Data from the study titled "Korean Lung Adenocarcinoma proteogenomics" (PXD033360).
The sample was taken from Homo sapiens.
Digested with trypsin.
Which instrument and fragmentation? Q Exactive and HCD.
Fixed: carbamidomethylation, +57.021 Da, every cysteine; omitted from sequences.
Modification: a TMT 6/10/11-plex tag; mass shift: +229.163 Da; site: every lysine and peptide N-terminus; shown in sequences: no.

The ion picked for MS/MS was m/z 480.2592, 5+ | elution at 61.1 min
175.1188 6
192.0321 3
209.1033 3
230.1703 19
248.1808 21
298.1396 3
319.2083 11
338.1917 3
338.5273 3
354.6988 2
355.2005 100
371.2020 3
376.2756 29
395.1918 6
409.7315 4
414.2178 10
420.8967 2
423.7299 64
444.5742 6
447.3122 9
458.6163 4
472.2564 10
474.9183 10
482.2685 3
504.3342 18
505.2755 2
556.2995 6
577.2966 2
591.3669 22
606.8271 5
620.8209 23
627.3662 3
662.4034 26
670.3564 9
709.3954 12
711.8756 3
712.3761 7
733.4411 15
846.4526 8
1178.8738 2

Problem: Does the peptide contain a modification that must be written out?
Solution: Negative.

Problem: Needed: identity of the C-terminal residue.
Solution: Lysine (K).

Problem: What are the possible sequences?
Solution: HRADHPPAEVTSHAASGAK
Chance of being right: 99%

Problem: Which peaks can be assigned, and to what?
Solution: b4++ at 355.2005, b5++ at 423.7299, y1 at 376.2756, y5 at 662.4034, b9++ at 620.8209, y4 at 591.3669, whole tag at 230.1703, y3 at 504.3342, y6 at 733.4411, b4 at 709.3954, b9+++ at 414.2178, b6++ at 472.2564, b10++ at 670.3564, y2 at 447.3122, b5 at 846.4526, b8++ at 556.2995, internal PPAE at 395.1918, b8+++ at 371.2020, internal PAE at 298.1396, b11-H2O++ at 711.8756, internal HA at 209.1033

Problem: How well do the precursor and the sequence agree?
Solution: The theoretical m/z is 480.2616, which gives an error of -4.9 ppm.

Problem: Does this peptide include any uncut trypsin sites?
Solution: Missed after R2; count 1.

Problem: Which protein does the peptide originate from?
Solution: LIM domain and actin-binding protein 1 (LIMA1, Q9UHB6), residues 99 to 117.